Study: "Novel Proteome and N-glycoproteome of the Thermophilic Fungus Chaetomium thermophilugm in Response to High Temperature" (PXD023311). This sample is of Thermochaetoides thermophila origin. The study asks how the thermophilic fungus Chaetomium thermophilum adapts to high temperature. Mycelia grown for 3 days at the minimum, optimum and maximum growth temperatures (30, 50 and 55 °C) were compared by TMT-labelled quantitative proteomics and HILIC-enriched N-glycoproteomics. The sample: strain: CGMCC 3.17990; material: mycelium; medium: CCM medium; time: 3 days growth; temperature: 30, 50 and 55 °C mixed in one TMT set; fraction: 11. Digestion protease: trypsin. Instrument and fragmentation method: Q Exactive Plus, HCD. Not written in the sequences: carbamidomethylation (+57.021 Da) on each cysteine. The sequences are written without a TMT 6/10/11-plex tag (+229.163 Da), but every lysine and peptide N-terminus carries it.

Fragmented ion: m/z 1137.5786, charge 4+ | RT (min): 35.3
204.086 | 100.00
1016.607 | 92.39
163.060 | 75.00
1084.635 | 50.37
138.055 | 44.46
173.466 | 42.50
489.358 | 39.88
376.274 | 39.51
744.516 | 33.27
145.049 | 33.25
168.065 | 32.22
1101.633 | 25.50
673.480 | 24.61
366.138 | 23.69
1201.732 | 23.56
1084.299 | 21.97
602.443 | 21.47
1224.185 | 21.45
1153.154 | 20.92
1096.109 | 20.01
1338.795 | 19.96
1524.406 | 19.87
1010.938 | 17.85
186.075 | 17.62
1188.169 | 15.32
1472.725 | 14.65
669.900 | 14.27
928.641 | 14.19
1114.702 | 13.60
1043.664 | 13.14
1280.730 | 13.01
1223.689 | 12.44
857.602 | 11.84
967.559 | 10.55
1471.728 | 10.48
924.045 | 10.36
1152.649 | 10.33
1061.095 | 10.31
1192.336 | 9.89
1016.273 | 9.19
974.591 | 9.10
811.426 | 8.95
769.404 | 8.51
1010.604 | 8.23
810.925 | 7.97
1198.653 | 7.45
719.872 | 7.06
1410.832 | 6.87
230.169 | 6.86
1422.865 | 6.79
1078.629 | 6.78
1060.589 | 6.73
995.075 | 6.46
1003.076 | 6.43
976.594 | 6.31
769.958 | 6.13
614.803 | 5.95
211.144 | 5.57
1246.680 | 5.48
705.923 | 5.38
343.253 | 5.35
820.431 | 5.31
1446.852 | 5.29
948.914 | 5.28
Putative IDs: {"LVAN[Glycan:HexNAc2Hex8]GTLPLVVTVHSADAIAALLK": "90%"}
Error: -4.7 ppm; Explained intensity: 59%; Bonds covered: 13 of 23; Species: Chaetomium thermophilum; Observed mass: 4546.285 Da
Fragment matches: HexNAc fragment oxonium = 138.055, HexNAc-2H2O oxonium = 168.065, HexNAc-H2O oxonium = 186.075, HexNAc oxonium = 204.086, LP internal = 211.144, tag ion = 230.169, b1 = 343.253, HexHexNAc oxonium = 366.138, y1 = 376.274, y2 = 489.358, y3 = 602.443, y11++ = 669.900, y4 = 673.480, y5 = 744.516, y13++ = 769.958, y6 = 857.602, y7 = 928.641, Y0+++ = 948.914, Y1+++ = 1016.607, y8 = 1043.664, Y2+++ = 1084.299, Y2+++ M+1 = 1084.635, y9 = 1114.702, Y4+++ = 1192.336, y10 = 1201.732, y11 = 1338.795, Y0++ = 1422.865, Y1++ = 1524.406